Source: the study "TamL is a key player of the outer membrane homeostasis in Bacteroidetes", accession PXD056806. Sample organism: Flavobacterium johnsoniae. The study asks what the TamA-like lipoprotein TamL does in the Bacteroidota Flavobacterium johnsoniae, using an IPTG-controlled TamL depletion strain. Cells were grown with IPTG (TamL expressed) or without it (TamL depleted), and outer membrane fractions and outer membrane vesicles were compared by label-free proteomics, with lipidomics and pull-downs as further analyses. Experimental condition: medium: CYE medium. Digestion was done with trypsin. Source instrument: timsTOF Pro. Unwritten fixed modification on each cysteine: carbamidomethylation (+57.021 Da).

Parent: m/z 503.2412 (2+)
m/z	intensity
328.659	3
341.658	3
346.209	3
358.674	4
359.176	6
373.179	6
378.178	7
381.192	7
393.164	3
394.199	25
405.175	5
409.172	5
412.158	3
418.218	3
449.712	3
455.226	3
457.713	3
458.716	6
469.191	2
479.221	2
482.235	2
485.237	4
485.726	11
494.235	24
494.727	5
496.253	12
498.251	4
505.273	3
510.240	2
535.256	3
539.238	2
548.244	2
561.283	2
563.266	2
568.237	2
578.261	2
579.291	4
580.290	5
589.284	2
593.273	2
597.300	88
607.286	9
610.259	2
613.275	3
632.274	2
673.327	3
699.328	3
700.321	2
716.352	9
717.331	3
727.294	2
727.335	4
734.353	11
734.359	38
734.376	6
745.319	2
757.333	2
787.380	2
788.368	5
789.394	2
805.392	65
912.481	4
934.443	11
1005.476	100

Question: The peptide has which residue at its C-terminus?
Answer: Arginine, written R.

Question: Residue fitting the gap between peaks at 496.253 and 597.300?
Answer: Difference 101.047, in line with threonine (T) (residue mass 101.048).

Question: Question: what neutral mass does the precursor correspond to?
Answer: Applying (m/z − 1.00728) × 2 yields 1004.468 Da.

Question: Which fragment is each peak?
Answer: y4 (496.253), y5 (597.300), y6 (734.359), y7 (805.392), y8 (934.443), y3-NH3 (378.178), y4-NH3 (479.221), y5-H2O (579.291), y6-H2O (716.352), y6-NH3 (717.331), y6-H2O++ (358.674), y6-NH3++ (359.176), y7-H2O (787.380), y7-NH3 (788.368), y7-H2O++ (394.199), y8-H2O++ (458.716), b6-H2O (593.273), precursor-H2O++ (494.235), precursor-NH3++ (494.727), precursor (1005.476)

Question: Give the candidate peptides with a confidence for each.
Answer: AEAHTTYGR 0.99

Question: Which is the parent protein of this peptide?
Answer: Small ribosomal subunit protein uS3 (rpsC, A5FMZ4), residues 186 to 194.

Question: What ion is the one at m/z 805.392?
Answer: The signal at m/z 805.392 is annotated y7: the last 7 residues (AHTTYGR), charge 1+.

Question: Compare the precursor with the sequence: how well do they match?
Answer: m/z calculated: 503.2411. Resulting error: +0.3 ppm.

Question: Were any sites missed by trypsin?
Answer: The peptide contains none.